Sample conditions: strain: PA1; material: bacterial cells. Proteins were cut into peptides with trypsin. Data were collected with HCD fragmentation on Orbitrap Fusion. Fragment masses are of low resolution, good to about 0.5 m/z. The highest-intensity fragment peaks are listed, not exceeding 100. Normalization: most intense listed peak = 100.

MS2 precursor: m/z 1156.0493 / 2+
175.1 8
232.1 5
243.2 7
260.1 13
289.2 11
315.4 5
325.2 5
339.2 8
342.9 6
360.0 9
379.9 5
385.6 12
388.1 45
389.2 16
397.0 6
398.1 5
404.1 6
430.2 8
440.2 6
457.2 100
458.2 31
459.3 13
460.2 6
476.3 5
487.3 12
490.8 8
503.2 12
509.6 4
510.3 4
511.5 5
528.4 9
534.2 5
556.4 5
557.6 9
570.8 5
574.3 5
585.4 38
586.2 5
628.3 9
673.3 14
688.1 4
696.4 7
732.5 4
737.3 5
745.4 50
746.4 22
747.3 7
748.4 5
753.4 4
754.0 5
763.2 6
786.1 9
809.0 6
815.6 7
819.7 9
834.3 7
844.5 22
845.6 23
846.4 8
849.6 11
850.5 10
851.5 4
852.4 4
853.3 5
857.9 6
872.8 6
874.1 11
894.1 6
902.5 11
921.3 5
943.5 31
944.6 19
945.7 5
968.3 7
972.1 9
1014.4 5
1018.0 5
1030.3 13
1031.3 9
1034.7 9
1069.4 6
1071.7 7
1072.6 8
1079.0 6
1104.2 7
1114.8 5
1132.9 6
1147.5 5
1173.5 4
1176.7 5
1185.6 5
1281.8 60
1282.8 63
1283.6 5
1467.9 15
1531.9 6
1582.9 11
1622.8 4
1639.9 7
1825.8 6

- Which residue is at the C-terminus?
  R, that is, arginine.

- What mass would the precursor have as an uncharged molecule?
  Computed: 2310.084 Da. Method: (m/z − 1.00728) × 2.

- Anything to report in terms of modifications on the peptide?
  Yes. What should be reported: carbamidomethylation on C2 and carbamidomethylation on C16.

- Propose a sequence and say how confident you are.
  * VC[Carbamidomethyl]QVDAGDGQPLQVVC[Carbamidomethyl]GAPNAR (confidence 0.99)

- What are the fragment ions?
  y1 (175.1), y4 (457.2), y5 (528.4), y6 (585.4), y7 (745.4), y8 (844.5), y9 (943.5), y10 (1071.7), y12 (1281.8), b2 (260.1), b3 (388.1), b4 (487.3), b6 (673.3), b8 (845.6), b9 (902.5), b10 (1030.3), b14 (1467.9), y4-NH3 (440.2), y5-H2O (510.3), a2 (232.1), a5 (574.3), y3 or a3 (360.0), b3 isotope (389.2), y4 isotope (458.2), y6 isotope (586.2), y7 isotope (746.4), b8 isotope (846.4), y9 isotope (944.6), b10 isotope (1031.3)

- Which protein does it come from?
  Phenylalanine--tRNA ligase beta subunit (pheT, A0AAX3WMI9), residues 64 to 85 (not unique: other genes encoding it, 1).

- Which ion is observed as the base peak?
  At m/z 457.2: y4, corresponding to the last 4 residues (PNAR), charge 1+.